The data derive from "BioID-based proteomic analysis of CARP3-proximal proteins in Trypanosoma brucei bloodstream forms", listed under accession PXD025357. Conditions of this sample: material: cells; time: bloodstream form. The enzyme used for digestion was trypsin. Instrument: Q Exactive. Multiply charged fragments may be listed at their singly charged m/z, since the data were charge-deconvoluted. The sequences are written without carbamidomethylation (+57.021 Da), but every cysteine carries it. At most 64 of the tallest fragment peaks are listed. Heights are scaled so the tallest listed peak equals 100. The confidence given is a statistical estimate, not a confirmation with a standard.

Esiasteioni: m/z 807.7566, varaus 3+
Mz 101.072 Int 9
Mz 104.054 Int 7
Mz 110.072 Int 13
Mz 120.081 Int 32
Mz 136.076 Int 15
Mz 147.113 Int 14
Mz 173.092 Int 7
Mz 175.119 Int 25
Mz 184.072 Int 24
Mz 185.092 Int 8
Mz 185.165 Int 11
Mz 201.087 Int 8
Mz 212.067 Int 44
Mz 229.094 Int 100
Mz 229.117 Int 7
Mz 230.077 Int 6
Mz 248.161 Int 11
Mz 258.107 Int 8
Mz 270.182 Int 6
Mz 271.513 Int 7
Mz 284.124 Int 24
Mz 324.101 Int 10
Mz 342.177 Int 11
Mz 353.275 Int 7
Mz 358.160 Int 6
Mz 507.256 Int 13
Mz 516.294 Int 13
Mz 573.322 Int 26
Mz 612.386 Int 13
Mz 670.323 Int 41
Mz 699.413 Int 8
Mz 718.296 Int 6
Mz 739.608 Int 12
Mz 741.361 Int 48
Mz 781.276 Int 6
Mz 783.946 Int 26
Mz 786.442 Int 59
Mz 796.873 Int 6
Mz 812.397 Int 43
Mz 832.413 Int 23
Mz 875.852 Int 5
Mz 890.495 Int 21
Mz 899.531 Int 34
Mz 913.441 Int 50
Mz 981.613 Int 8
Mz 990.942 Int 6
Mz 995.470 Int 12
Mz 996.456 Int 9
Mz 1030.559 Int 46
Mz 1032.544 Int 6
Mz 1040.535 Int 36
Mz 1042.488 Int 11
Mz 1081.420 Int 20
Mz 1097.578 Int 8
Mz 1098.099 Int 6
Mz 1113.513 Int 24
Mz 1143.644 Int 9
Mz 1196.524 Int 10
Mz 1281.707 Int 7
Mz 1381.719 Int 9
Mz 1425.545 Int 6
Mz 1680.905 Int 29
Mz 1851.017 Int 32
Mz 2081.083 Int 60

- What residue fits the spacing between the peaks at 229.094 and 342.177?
  Between the peaks lies a gap of 113.083, matching leucine or isoleucine (L/I), for which the residue mass is 113.084.

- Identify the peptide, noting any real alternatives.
  NNIDNAVDALTHLMISSPVLQR - 0.99

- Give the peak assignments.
  * 229.094 = b2
* 786.442 = y7
* 741.361 = b7
* 1030.559 = y9
* 212.067 = b2-NH3
* 1040.535 = y19^2
* 899.531 = y8
* 1851.017 = y17
* 1680.905 = y15
* 175.119 = y1
* 890.495 = y16^2
* 612.386 = y5
* 110.072 = H immonium
* 342.177 = b3
* 101.072 = Q immonium
* 1143.644 = y10
* 185.092 = internal-SP
* 699.413 = y6
* 229.117 = internal-ID
* 104.054 = M immonium
* 230.077 = internal-DN